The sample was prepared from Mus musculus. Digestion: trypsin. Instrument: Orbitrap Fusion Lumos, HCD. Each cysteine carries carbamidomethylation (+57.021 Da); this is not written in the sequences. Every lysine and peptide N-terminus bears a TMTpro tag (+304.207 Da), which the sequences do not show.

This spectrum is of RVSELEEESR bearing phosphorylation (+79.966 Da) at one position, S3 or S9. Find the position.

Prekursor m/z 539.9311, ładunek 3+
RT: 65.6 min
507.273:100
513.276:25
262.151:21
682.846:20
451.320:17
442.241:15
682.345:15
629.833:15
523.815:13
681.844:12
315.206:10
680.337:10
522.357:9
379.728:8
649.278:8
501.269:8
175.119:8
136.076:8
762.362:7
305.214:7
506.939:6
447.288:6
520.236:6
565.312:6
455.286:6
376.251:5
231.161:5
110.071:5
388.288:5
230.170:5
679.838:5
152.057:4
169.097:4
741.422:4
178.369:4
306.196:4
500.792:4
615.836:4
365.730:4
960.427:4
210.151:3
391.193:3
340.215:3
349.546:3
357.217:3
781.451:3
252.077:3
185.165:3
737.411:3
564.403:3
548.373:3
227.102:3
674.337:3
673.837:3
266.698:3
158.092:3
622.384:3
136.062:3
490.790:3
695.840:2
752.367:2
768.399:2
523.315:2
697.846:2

site: S3 | peptide: RVS[+79.9663]ELEEESR. Ion evidence (y2 at 262.151, y5 at 649.278 and y6 at 762.362) fits S3, not S9.

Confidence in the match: almost certain
Marked peaks:
mz,ion
158.092,y1-NH3
175.119,y1
231.161,b1++
262.151,y2
305.214,tag ion
315.206,b3-H3PO4++
379.728,b4-H3PO4++
391.193,y3
500.792,b6-H3PO4++
507.273,parent-H3PO4+++
520.236,y4
565.312,b7-H3PO4++
629.833,b8-H3PO4++
649.278,y5
762.362,y6
960.427,y8-H3PO4